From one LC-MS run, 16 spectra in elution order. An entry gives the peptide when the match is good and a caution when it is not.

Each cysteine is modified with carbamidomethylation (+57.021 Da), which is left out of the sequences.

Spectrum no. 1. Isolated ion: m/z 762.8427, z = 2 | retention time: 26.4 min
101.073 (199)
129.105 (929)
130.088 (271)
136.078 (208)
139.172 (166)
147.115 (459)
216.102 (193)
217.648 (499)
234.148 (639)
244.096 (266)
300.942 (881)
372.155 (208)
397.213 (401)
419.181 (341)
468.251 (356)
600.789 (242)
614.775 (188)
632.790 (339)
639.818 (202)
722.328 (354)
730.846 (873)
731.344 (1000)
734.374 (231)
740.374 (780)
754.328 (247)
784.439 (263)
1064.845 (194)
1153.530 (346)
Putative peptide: NEQGM(ox)AHAAMAYSK - likely; or NEQGMAHAAM(ox)AYSK - unlikely
Species: Brochothrix thermosphacta | Observed mass: 1523.671 Da
Identified fragments, taking the likeliest candidate: y1+ 147.115; y2+ 234.148; y3+ 397.213; y4+ 468.251; y11+ 1153.530; b2+ 244.096; b3+ 372.155; y1-H2O+ 129.105; y1-NH3+ 130.088; y12-NH3++ 632.790; a2+ 216.102; precursor-CH4SO++ 730.846; precursor-NH3++ 754.328; Q immonium 101.073; Y immonium 136.078; precursor-CH4SO++ M+1 731.344

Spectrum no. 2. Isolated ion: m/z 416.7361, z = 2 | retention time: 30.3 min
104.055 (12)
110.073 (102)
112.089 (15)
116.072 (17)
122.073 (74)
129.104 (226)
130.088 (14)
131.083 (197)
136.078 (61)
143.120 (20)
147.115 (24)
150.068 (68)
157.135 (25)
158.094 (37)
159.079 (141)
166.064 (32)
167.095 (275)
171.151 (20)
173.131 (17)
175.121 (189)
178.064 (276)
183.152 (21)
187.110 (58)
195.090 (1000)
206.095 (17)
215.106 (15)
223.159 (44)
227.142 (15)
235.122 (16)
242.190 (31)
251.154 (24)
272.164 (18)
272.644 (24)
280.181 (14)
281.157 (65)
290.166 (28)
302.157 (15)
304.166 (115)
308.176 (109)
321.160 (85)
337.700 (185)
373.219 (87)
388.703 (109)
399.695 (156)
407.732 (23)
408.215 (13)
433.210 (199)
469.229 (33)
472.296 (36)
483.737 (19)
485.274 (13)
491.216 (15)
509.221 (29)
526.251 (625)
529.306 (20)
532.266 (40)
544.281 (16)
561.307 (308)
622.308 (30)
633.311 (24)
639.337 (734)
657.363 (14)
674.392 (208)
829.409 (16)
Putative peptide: SAIEKER - possible; or SAIKEER - unlikely
Observed mass: 831.458 Da
Identified fragments, taking the likeliest candidate: y1+ 175.121; y2+ 304.166; y4+ 561.307; y4++ 281.157; y5+ 674.392; y5++ 337.700; y6++ 373.219; b2+ 159.079; b3+ 272.164; b5+ 529.306; y1-NH3+ 158.094; y4-NH3+ 544.281; y4-NH3++ 272.644; y5-NH3+ 657.363; a2+ 131.083; precursor-H2O++ 407.732; R-NH3 immonium 112.089

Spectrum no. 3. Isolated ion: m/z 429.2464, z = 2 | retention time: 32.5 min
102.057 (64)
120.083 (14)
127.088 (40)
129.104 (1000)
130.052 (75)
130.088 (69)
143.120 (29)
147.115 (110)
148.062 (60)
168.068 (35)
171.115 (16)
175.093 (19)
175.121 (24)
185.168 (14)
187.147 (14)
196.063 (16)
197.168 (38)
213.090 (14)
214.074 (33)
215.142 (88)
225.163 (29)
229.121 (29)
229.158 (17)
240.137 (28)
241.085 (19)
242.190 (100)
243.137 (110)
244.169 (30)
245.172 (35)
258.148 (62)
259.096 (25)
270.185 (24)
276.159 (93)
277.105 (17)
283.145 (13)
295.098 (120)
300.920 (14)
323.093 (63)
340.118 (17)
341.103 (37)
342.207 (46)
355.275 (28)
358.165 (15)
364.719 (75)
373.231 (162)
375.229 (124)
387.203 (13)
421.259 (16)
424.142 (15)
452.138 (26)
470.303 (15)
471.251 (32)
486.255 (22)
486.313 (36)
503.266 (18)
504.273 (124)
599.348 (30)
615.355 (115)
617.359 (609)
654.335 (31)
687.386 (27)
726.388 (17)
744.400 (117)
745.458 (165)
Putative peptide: EIEKNPK - possible; or ELNEPKK - unlikely
Observed mass: 856.478 Da
Identified fragments, taking the likeliest candidate: y1+ 147.115; y2+ 244.169; y4+ 486.313; y5+ 615.355; b2+ 243.137; y1-H2O+ 129.104; y1-NH3+ 130.088; a1+ 102.057; a2+ 215.142

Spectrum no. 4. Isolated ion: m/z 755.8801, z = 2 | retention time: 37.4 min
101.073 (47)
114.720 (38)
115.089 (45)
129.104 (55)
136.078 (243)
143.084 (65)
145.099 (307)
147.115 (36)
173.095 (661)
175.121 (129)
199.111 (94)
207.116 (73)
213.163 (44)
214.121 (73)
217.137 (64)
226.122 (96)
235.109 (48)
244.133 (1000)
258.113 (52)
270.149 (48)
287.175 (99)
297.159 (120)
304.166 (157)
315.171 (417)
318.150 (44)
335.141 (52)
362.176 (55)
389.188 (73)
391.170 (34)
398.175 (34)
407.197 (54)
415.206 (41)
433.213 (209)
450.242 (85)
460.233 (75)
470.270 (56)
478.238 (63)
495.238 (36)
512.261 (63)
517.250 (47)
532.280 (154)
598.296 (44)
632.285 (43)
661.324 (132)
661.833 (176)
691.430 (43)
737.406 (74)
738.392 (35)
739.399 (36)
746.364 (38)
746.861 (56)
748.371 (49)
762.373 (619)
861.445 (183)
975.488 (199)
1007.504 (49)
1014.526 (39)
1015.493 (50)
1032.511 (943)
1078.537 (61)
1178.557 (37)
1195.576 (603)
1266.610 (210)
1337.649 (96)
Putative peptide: no reliable match
Observed mass: 1509.746 Da

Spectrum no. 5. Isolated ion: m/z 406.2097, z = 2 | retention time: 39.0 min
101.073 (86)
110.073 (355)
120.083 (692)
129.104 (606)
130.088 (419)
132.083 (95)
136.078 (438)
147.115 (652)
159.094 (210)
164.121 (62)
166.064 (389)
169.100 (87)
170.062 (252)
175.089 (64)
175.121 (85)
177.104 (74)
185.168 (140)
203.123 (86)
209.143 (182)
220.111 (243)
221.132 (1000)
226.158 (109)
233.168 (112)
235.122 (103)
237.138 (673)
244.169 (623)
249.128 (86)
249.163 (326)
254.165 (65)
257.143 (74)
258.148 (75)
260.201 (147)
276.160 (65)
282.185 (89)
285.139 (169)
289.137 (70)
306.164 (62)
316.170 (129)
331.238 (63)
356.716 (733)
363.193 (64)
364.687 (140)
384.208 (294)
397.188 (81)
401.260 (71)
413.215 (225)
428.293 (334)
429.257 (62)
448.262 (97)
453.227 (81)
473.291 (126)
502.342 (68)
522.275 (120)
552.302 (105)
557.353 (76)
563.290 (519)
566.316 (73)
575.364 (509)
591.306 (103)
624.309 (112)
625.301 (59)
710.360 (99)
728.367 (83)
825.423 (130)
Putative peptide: no reliable match
Observed mass: 810.405 Da

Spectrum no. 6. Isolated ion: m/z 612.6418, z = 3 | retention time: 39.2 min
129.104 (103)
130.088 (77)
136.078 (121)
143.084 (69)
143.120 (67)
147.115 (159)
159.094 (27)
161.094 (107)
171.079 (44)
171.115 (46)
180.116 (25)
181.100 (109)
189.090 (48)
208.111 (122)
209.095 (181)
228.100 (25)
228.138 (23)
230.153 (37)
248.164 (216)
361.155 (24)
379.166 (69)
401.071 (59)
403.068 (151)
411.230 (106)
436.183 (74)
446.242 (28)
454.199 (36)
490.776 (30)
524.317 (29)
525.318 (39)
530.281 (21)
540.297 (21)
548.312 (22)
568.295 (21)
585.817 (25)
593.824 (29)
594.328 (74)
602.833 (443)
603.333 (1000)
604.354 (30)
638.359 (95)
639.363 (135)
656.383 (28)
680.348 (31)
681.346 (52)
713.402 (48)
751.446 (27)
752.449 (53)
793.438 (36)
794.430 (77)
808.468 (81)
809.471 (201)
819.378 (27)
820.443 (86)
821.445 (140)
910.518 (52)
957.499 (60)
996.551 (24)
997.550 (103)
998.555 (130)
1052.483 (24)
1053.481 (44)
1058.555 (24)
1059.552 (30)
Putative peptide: unknown
Observed mass: 1834.904 Da

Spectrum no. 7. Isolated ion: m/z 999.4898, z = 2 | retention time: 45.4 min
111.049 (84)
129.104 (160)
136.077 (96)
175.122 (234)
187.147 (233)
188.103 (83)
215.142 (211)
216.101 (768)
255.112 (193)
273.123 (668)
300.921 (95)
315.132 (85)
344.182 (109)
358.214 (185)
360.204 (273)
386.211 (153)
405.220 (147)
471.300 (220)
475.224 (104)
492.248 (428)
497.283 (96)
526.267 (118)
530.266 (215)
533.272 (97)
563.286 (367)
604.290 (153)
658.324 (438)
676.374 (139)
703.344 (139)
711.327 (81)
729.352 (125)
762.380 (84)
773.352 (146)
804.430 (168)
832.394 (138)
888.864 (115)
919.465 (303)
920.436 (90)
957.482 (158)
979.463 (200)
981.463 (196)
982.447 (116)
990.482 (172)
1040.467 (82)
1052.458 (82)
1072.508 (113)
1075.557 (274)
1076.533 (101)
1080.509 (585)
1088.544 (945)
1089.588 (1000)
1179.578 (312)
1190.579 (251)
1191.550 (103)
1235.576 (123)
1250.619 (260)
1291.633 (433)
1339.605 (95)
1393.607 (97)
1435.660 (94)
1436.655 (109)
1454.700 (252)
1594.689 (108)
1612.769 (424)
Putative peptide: no confident match
Observed mass: 1996.965 Da

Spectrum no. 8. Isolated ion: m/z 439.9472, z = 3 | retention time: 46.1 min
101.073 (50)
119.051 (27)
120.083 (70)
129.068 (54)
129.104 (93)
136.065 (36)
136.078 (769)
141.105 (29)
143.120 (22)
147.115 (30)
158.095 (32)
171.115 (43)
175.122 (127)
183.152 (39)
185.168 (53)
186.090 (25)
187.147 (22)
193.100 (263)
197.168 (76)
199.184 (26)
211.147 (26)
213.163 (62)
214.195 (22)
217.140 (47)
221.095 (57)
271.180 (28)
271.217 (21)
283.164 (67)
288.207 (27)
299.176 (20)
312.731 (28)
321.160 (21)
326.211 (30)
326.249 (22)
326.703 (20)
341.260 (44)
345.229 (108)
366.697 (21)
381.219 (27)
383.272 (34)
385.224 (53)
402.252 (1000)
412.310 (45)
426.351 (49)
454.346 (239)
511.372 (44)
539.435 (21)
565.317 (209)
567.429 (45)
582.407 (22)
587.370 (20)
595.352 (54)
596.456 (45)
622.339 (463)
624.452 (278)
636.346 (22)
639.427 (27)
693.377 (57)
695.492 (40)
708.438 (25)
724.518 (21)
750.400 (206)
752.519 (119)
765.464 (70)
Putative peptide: no confident match
Observed mass: 1316.820 Da

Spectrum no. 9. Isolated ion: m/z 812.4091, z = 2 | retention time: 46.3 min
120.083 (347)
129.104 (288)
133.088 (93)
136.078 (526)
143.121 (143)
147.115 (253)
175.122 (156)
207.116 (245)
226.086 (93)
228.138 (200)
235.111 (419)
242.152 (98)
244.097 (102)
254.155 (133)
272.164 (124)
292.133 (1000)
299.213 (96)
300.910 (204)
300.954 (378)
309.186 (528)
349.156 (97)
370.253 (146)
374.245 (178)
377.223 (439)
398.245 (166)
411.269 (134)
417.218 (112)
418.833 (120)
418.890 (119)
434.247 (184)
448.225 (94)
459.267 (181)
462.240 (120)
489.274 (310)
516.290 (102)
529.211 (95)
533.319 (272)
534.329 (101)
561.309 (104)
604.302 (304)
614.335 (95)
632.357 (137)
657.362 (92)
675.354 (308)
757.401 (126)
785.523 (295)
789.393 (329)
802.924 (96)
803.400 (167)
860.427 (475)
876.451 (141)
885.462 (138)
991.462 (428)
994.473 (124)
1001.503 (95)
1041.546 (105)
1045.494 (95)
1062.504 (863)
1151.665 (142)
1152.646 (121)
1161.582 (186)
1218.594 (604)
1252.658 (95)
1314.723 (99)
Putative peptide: no confident match
Observed mass: 1622.804 Da

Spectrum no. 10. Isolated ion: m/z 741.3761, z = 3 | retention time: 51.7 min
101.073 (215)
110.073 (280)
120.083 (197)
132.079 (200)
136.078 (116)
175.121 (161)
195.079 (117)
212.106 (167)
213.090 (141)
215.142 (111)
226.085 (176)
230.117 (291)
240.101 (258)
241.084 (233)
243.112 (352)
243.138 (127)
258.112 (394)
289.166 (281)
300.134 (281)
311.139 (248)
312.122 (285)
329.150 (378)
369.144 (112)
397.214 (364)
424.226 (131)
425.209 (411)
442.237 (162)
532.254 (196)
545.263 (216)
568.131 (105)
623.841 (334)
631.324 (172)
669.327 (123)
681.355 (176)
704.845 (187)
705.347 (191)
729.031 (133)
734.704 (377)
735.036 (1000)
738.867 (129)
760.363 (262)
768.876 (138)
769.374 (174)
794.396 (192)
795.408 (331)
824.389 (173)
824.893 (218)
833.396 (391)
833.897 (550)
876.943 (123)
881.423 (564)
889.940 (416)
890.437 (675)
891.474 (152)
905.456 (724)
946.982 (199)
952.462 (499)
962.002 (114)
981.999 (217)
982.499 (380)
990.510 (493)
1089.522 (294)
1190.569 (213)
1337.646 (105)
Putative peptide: NQGIGYLDDGTMIVVEEGRR - probable
Species: Brochothrix thermosphacta | Observed mass: 2221.106 Da | Order not fixed by the main ion series: N1-Q2, G10-R19
Identified fragments: y1+ 175.121; y11++ 623.841; y12++ 681.355; y13++ 738.867; y14++ 795.408; y15++ 876.943; y16++ 905.456; y17++ 962.002; y18++ 990.510; b2+ 243.112; b3+ 300.134; y18-NH3++ 981.999; b2-NH3+ 226.085; Q immonium 101.073; Y immonium 136.078; y18-NH3++ M+1 982.499

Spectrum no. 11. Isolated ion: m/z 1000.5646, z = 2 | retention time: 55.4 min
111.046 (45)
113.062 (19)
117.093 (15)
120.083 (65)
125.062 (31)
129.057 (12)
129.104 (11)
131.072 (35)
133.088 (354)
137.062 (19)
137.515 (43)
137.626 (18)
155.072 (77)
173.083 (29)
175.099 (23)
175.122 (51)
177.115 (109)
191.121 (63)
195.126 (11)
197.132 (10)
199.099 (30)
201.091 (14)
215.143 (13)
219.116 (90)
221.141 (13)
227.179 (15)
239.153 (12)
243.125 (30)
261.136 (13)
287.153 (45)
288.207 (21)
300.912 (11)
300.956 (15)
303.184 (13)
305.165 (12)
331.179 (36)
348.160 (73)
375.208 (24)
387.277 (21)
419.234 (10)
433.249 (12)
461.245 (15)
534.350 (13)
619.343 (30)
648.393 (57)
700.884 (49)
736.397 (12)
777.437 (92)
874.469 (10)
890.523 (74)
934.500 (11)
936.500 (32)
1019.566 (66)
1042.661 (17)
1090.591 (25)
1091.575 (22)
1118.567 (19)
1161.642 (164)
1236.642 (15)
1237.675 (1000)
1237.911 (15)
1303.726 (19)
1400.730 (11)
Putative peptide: unassigned
Observed mass: 1999.115 Da

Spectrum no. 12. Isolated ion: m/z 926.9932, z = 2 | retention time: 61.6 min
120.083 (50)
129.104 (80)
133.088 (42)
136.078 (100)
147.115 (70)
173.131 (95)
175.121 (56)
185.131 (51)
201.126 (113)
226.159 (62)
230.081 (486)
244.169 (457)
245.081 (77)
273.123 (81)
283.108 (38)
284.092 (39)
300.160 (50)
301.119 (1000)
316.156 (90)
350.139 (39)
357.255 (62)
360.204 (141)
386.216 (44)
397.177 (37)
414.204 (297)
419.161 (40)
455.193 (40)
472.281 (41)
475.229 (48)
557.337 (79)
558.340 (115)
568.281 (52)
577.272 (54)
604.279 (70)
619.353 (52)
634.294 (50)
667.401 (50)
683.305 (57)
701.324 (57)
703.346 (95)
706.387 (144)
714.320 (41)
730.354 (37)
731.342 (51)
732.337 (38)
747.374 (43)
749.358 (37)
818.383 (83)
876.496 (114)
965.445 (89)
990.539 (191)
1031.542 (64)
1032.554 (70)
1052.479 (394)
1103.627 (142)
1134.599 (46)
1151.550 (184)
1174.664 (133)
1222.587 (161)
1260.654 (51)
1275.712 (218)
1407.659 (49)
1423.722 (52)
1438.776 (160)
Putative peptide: no peptide assigned
Observed mass: 1851.972 Da

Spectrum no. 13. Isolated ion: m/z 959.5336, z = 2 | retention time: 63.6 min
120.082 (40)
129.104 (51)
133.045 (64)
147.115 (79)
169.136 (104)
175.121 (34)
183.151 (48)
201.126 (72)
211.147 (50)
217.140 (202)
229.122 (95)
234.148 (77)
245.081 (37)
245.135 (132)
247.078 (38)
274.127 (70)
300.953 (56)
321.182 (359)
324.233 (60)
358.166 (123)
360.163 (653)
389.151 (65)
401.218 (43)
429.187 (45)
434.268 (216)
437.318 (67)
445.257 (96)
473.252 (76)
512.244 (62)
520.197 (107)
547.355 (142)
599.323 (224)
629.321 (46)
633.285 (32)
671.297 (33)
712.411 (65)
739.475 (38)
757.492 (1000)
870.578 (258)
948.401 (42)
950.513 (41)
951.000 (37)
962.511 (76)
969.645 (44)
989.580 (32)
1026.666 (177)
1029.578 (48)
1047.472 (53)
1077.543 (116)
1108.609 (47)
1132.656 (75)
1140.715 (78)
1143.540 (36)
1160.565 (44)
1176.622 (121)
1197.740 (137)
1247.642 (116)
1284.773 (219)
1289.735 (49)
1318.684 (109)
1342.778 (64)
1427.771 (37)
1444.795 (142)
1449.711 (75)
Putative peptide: IMDLCSGNGVIPLLLSSK selected as M+1 - probable
Observed mass: 1917.053 Da (M+1 peak) | Order not fixed by the main ion series: I1-M2, P12-L13
Identified fragments: y1+ 147.115; y2+ 234.148; y3+ 321.182; y4+ 434.268; y5+ 547.355; y7+ 757.492; y8+ 870.578; y9+ 969.645; y10+ 1026.666; y11+ 1140.715; y12+ 1197.740; y13+ 1284.773; y14+ 1444.795; b2+ 245.135; b3+ 360.163; b4+ 473.252; b5+ 633.285; b9+ 948.401; b10+ 1047.472; b11+ 1160.565; y1-H2O+ 129.104; y7-H2O+ 739.475; y14-NH3+ 1427.771; b11-NH3+ 1143.540; a2+ 217.140; a4+ 445.257; precursor-NH3++ 950.513; internal IP-CO 183.151; internal LS 201.126; internal IP 211.147; internal MD 247.078; internal LC 274.127; internal IPL 324.233; internal IPLL 437.318; internal MDLC 520.197; C(cam) immonium 133.045
Apparently also in the isolation window: IDELMAAVDSYIPTPER (2+), giving y1+ 175.121; b2+ 229.122; b3+ 358.166; y3+ 401.218; y5+ 599.323; y6+ 712.411; y8+ 962.511; y9+ 1077.543; y11+ 1247.642; y12+ 1318.684

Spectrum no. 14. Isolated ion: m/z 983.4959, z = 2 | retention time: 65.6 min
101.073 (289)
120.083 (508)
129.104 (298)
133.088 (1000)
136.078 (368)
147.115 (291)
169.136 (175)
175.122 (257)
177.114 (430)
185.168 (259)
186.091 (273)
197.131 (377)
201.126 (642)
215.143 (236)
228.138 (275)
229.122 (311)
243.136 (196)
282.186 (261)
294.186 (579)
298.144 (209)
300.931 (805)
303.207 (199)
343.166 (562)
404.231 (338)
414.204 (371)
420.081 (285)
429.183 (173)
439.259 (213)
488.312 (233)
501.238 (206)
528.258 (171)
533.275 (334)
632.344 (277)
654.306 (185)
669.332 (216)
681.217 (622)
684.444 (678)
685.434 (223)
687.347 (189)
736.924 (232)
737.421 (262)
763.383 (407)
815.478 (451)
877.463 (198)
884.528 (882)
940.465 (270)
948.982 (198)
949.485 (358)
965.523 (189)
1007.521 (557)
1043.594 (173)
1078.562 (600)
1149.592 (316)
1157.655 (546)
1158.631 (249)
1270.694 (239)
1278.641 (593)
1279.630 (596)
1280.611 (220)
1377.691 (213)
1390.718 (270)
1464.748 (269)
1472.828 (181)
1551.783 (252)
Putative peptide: no confident match
Observed mass: 1964.977 Da

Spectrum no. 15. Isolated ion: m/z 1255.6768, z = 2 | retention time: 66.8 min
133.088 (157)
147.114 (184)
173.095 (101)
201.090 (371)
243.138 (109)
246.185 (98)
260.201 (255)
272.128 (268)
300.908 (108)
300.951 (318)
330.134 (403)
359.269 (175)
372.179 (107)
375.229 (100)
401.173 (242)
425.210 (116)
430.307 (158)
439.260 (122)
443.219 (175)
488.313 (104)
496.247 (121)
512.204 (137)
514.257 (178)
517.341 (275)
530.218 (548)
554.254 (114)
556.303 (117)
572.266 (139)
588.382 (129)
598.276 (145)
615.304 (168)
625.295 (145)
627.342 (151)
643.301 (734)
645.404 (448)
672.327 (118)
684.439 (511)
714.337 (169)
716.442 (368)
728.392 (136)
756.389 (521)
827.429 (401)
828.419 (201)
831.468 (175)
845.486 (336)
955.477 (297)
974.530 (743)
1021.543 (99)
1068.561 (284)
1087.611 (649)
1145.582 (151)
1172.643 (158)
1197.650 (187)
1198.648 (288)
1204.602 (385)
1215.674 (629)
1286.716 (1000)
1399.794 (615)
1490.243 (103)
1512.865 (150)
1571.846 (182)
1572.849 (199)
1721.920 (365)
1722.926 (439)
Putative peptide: none found
Observed mass: 2509.339 Da

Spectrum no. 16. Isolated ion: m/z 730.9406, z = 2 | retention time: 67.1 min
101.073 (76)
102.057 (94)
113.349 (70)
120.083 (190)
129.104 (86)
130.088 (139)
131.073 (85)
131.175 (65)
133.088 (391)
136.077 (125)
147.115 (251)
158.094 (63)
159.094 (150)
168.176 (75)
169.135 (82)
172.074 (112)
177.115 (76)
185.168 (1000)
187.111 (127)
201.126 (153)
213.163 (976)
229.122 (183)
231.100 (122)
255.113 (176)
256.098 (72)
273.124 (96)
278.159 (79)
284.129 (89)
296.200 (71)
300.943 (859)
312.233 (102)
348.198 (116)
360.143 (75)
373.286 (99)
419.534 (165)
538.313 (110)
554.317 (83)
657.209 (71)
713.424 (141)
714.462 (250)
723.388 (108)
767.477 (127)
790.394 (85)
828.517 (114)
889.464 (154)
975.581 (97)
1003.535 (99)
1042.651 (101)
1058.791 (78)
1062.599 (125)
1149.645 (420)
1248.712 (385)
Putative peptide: VIVSSFNPLMLLK - confident
Species: Brochothrix thermosphacta | Observed mass: 1459.867 Da | Order not fixed by the main ion series: V1-I2, P8-M10
Identified fragments: y1+ 147.115; y3+ 373.286; y6+ 714.462; y7+ 828.517; y8+ 975.581; y9+ 1062.599; y10+ 1149.645; y11+ 1248.712; b2+ 213.163; b3+ 312.233; y1-H2O+ 129.104; y1-NH3+ 130.088; a2+ 185.168; internal VS 187.111; F immonium 120.083

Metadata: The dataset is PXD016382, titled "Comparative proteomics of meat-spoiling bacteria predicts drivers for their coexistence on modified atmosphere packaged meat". Conditions of this sample: material: bacterial cells; medium: meat simulation medium; time: exponential growth phase. The peptides come from proteins digested with trypsin. The instrument was Q Exactive HF-X, and the fragmentation method was HCD.